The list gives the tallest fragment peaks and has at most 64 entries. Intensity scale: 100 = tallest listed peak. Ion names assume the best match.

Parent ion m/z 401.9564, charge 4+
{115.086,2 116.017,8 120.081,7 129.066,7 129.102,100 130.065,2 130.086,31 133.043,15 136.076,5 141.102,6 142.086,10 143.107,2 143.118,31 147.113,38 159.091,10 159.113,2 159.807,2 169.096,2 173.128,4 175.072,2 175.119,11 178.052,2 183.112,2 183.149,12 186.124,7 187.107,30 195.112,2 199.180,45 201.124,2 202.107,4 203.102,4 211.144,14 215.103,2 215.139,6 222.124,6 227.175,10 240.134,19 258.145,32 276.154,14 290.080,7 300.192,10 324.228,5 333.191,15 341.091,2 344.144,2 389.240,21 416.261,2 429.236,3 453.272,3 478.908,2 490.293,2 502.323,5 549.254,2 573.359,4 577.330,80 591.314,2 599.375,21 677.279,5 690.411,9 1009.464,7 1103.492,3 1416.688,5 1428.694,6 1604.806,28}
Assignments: y1 (147.113), y2 (276.154), y3 (389.240), y4 (502.323), y5 (599.375), b2 (300.192), b3 (429.236), b8 (1103.492), y1-H2O (129.102), y1-NH3 (130.086), y2-H2O (258.145), b2-NH3²⁺ (142.086), precursor (1604.806), int. PLL (324.228), int. PLLE (453.272), immonium C(cam) (133.043)
Putative IDs:
1) LK(cm)EC(cam)C(cam)EKPLLEK, 55%
2) (cm)-LKEC(cam)C(cam)EKPLLEK, 10%
3) LKEC(cam)C(cam)EK(cm)PLLEK, 5%
The fragments leave the site open.
Neutral mass: 1603.796 Da

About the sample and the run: The sample was obtained from Homo sapiens. Sample conditions: material: cerebrospinal fluid. The digesting enzyme was trypsin. The spectra were recorded on Q Exactive. Multiply charged fragments may be listed at their singly charged m/z, since the data were charge-deconvoluted.